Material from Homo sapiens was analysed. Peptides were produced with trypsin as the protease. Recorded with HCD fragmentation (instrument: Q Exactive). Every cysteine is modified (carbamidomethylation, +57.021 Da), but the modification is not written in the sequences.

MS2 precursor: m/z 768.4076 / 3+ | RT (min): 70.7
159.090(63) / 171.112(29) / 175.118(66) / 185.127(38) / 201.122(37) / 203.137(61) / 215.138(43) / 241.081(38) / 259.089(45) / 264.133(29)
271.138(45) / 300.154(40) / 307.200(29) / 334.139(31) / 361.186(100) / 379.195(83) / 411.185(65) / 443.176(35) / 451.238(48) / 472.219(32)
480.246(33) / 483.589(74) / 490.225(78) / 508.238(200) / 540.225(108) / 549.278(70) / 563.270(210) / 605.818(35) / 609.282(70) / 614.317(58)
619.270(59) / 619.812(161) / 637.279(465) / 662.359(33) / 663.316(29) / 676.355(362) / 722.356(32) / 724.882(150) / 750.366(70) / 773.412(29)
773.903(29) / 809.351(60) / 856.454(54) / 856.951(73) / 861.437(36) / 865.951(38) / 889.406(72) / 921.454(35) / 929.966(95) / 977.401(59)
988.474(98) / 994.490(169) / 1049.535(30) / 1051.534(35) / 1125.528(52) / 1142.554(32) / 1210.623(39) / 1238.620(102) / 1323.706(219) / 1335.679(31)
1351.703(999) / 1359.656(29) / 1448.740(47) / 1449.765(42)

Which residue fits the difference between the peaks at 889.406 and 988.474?
Measured gap 99.068 versus residue mass 99.068: a match to valine (V).

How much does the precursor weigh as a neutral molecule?
M = (m/z − 1.00728) × 3 = 2302.201 Da.

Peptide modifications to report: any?
No, none.

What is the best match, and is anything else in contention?
SGNTFRPEVHLLPPPSEELAL - secure

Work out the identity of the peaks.
1351.703: b12 | 637.279: int(PPPSEE) | 676.355: b12²⁺ | 1323.706: a12 | 563.270: b10²⁺ | 508.238: int(PPPSE) | 994.490: b18²⁺ | 619.812: b11²⁺ | 724.882: b13²⁺ | 540.225: int(PPSEE) | 1238.620: b11 | 988.474: b9 | 929.966: b17²⁺ | 379.195: int(PPPS) | 889.406: b8 | 411.185: int(PPSE) | 203.137: y2 | 1125.528: b10 | 1448.740: b13 | 259.089: int(EE) | 1210.623: a11 | 241.081: int(EE-H2O) | 185.127: y2-H2O | 921.454: b17-NH3²⁺ | 443.176: int(PSEE) | 773.412: b14²⁺ | 663.316: b6